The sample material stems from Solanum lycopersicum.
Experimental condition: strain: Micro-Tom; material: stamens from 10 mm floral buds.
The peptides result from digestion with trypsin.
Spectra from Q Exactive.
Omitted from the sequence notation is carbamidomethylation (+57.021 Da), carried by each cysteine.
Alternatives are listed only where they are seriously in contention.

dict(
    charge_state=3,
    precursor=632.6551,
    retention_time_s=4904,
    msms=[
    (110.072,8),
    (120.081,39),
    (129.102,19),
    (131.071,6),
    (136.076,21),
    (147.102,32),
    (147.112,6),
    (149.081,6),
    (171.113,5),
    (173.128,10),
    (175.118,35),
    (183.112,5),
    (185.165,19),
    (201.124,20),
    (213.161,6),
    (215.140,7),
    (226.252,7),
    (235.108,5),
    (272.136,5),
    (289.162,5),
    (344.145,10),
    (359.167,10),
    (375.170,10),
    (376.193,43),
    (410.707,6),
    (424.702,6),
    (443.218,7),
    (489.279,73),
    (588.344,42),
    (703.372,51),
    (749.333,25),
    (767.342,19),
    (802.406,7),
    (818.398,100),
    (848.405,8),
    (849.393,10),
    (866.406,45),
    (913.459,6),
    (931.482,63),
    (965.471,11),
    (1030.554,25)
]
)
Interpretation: NKM[Oxidation]EFTVVLDDVISNR - 98%
Modified residues: oxidation on M3
Precursor error: -1.3 ppm
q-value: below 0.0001
Protein match: AGO4A (AGO4A, K4AT92)
Protein positions: 131-146
Taxon: Solanum lycopersicum
Observed mass: 1894.943 Da
Order not shown by the fragments: N1-T6
Annotation:
ion	m/z
immonium F	120.081
TV-CO internal	173.128
y1	175.118
TV-H2O internal	183.112
VL-CO internal	185.165
TV internal	201.124
VL internal	213.161
y2-NH3	272.136
y2	289.162
LDD internal	344.145
y3-NH3	359.167
b6-H2O++	375.170
y3	376.193
b7-H2O++	424.702
y4	489.279
y5	588.344
y6	703.372
b6-H2O	749.333
b6	767.342
b7-CH4SO	802.406
y7	818.398
b7	866.406
y8	931.482
b8	965.471
y9	1030.554